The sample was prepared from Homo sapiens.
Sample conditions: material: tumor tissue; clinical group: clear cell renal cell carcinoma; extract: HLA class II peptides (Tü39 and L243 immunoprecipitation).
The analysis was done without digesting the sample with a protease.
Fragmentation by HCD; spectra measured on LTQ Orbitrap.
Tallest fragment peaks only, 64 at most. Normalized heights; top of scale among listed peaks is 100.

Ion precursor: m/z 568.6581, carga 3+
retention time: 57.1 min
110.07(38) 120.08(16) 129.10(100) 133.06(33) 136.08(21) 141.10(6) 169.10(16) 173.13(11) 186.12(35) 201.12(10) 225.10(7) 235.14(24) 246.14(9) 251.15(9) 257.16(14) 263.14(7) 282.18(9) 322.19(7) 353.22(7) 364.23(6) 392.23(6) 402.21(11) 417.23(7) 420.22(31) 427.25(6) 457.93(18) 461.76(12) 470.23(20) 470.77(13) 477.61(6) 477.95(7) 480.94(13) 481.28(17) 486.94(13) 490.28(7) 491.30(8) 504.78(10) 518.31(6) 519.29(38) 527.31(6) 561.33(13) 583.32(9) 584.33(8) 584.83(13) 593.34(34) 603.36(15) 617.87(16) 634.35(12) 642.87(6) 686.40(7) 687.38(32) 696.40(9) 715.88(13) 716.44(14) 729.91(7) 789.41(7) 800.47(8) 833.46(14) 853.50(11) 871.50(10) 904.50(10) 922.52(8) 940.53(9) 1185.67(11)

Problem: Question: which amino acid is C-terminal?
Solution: Asparagine, N.

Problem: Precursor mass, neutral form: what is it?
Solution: Applying (m/z − 1.00728) × 3 yields 1702.952 Da.

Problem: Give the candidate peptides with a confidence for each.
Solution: AGKYVPAIAHLIHSLN
Certainty: 99%
Next best: n/a

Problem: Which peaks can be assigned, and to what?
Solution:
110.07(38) [immonium H] 120.08(16) [b3-H2O^2] 129.10(100) [?] 133.06(33) [y1] 136.08(21) [immonium Y] 141.10(6) [internal-PA-CO] 169.10(16) [internal-PA] 173.13(11) [internal-SL-CO] 186.12(35) [internal-GK] 201.12(10) [internal-SL] 225.10(7) [internal-HS] 235.14(24) [internal-YV-CO] 246.14(9) [y2] 251.15(9) [internal-HL] 257.16(14) [b3] 263.14(7) [internal-YV] 282.18(9) [internal-PAI] 322.19(7) [internal-IAH] 353.22(7) [internal-PAIA] 364.23(6) [internal-HLI] 392.23(6) [a4] 402.21(11) [b4-H2O] 417.23(7) [y7^2] 420.22(31) [b4] 427.25(6) [?] 457.93(18) [?] 461.76(12) [?] 470.23(20) [y4] 470.77(13) [?] 477.61(6) [?] 477.95(7) [?] 480.94(13) [?] 481.28(17) [?] 486.94(13) [?] 490.28(7) [internal-PAIAH] 491.30(8) [a5] 504.78(10) [b10^2] 518.31(6) [?] 519.29(38) [b5] 527.31(6) [?] 561.33(13) [b11^2] 583.32(9) [y5] 584.33(8) [y11-H2O^2] 584.83(13) [y11-NH3^2] 593.34(34) [y11^2] 603.36(15) [internal-PAIAHL] 617.87(16) [b12^2] 634.35(12) [?] 642.87(6) [y12^2] 686.40(7) [b13^2] 687.38(32) [b7] 696.40(9) [y6] 715.88(13) [?] 716.44(14) [?] 729.91(7) [b14^2] 789.41(7) [?] 800.47(8) [b8] 833.46(14) [y7] 853.50(11) [?] 871.50(10) [b9] 904.50(10) [y8] 922.52(8) [?] 940.53(9) [?] 1185.67(11) [y11]

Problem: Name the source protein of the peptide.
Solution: Probable serine carboxypeptidase CPVL (CPVL, Q9H3G5), residues 206 to 221.

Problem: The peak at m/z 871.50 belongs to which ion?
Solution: The peak at m/z 871.50 is assigned to b9, which represents the first 9 residues (AGKYVPAIA), charge 1+.

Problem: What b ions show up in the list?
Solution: b3, b4, b5, b7, b8, b9, b10, b11, b12, b13 and b14.